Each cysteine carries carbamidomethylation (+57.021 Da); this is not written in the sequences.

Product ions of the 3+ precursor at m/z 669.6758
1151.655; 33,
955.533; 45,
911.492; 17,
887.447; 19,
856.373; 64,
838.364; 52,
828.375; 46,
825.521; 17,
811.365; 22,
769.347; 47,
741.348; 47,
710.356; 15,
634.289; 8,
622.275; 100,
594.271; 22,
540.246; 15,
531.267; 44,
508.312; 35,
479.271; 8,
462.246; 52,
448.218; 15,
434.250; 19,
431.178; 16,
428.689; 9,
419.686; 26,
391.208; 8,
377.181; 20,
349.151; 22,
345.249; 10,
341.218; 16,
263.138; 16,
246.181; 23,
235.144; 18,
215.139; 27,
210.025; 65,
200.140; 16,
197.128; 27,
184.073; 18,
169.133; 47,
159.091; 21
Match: RSFACFSPVANYVYVVK
Reliability: confident, 99%
Modified residues: only the fixed ones
Molecular formula: C94H139N23O24S
Calculated mass: 2006.0084 Da
Precursor mass error: -1.4 ppm
Bonds covered: 9 of 16
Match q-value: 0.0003
Species: Salmo salar
Observed mass: 2006.006 Da
Peak identities:
246.181 y2 +VK
345.249 y3 +V
508.312 y4 +Y
955.533 y8
1151.655 y10 +PV
391.208 b3 +RSF
462.246 b4 +A
622.275 b5 +C
769.347 b6 +F
856.373 b7 +S
428.689 b7(2+)
838.364 b7-18
419.686 b7-18(2+)
741.348 b13-18(2+)
434.250 a4
828.375 a7
169.133 internal PV-28
197.128 internal PV
235.144 internal YV-28
263.138 internal YV
349.151 internal ANY
377.181 internal NYV
448.218 internal VANY
540.246 internal NYVY

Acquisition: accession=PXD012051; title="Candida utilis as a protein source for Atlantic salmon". Sample species: Salmo salar. Sample details: material: blood plasma. Enzymatic digestion was performed using trypsin. Instrument of acquisition: Q Exactive.